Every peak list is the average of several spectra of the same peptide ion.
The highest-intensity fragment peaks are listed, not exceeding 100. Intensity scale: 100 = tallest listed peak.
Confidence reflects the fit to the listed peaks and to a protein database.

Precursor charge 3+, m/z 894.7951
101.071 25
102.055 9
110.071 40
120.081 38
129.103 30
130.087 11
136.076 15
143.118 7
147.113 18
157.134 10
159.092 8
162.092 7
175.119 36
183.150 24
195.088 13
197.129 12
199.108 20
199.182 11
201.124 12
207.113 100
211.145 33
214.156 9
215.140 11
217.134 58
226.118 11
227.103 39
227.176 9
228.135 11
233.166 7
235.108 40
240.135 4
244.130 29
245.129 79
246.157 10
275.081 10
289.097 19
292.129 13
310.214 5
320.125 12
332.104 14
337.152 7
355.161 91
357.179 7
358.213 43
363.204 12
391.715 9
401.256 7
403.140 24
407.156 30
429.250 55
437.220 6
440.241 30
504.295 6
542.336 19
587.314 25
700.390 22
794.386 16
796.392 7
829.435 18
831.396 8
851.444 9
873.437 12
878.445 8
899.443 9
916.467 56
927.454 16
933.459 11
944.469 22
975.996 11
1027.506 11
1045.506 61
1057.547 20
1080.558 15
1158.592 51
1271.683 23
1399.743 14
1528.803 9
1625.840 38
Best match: PFIAINC[+57.0215]GALPEQLLESELFGHAR (confidence 0.99)
PTMs: carbamidomethylation on C7 | Elemental formula: C121H188N32O35S | Calculated monoisotopic mass: 2681.3636 Da | Explained intensity: 69% | Bond coverage: 19 of 23 | Source protein: Transcriptional regulatory protein GlrR (glrR, P0AFU4) | Protein positions: 187-210 | Order not shown by the fragments: P1-F2, N6-G8, G21-H22
Interpreted peaks: 101.071 imm(Q) | 102.055 imm(E) | 110.071 imm(H) | 120.081 imm(F) | 175.119 y1 | 183.150 int. LP-CO | 195.088 int. GH | 199.108 int. PE-CO | 199.182 int. LL-CO | 211.145 int. LP | 217.134 a2 | 227.103 int. PE | 227.176 int. LL | 228.135 int. IN | 245.129 b2 | 246.157 y2 | 275.081 int. NC[+57.0215] | 289.097 int. C[+57.0215]GA | 332.104 int. NC[+57.0215]G | 337.152 int. PEQ-H2O | 355.161 int. PEQ | 358.213 b3 | 401.256 a4 | 403.140 int. NC[+57.0215]GA | 429.250 b4 | 440.241 y4 | 542.336 b5 | 587.314 y5 | 700.390 y6 | 829.435 y7 | 873.437 b8 | 899.443 y8-NH3 | 916.467 y8 | 927.454 b9-NH3 | 944.469 b9 | 1027.506 y9-H2O | 1045.506 y9 | 1057.547 b10 | 1158.592 y10 | 1271.683 y11 | 1399.743 y12 | 1528.803 y13 | 1625.840 y14

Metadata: Origin (species): Escherichia coli. Note that fragmentation was by HCD.